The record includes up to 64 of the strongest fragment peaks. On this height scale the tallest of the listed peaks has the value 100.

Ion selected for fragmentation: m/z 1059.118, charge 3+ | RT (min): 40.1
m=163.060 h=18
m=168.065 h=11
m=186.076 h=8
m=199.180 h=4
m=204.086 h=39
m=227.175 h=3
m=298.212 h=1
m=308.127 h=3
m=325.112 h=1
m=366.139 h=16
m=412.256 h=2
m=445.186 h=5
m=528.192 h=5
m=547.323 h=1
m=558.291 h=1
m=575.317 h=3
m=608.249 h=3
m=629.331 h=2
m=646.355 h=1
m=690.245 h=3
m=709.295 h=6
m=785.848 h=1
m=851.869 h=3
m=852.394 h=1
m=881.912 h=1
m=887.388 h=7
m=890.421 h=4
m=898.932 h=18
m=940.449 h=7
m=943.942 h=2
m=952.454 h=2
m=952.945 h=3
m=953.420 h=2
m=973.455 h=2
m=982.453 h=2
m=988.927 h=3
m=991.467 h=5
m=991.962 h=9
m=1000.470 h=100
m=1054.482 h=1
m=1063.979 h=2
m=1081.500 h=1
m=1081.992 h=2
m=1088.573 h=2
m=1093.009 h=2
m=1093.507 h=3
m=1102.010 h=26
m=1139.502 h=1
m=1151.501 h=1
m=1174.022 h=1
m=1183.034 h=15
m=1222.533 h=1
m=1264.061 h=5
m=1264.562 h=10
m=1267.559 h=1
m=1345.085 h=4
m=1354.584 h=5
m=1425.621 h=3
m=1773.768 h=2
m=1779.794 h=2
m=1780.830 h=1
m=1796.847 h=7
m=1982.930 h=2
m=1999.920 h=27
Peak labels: 308.127 [y2 +C(+58.01)K]; 445.186 [y3 +H]; 608.249 [y4 +Y]; 709.295 [y5 +T]; 1151.501 [y9]; 785.848 [y13²⁺]; 227.175 [b2 +LL]; 298.212 [b3 +A]; 412.256 [b4 +N]; 575.317 [b5 +Y]; 646.355 [b6 +A]; 1088.573 [b10]; 558.291 [b5-NH3]; 629.331 [b6-NH3]; 199.180 [a2]; 547.323 [a5]; 168.065 [oxonium HexNAc-2H2O]; 186.076 [oxonium HexNAc-H2O]; 204.086 [oxonium HexNAc]; 366.139 [oxonium HexHexNAc]; 528.192 [oxonium Hex2HexNAc]; 898.932 [Y0²⁺]; 1000.470 [Y1²⁺]; 1102.010 [Y2²⁺]; 1183.034 [Y3²⁺]; 1264.061 [Y4²⁺]; 1345.085 [Y5²⁺]; 1796.847 [Y0]; 1999.920 [Y1]; 1264.562 [Y4²⁺+i]
Top candidate: LLANYASQN(+1378.48)ITYHC(+58.01)K
Confidence: 90%
Mods: an N-glycan of composition HexNAc2Hex6 on N9 and carboxymethylation on C14
Calculated monoisotopic mass: 3174.3320 Da
Matched intensity: 76%
Bond coverage: 9 of 14
From protein: Collagen alpha-2(I) chain (COL1A2, P08123)
Position in protein: 1259-1273

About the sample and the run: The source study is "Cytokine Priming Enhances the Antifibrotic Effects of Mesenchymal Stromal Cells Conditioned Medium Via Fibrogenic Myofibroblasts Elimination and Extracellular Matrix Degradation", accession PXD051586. Taxonomy: Homo sapiens. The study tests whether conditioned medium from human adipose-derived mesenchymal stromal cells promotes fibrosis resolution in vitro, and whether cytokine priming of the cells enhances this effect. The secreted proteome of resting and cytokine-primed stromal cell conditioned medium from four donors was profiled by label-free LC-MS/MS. Sample details: strain: adipose-derived mesenchymal stromal cells; material: conditioned medium; treatment: none (resting); extract: proteins retained on 3 kDa filter. Protease for the digest: trypsin. Measurements were performed with Orbitrap Fusion as the instrument.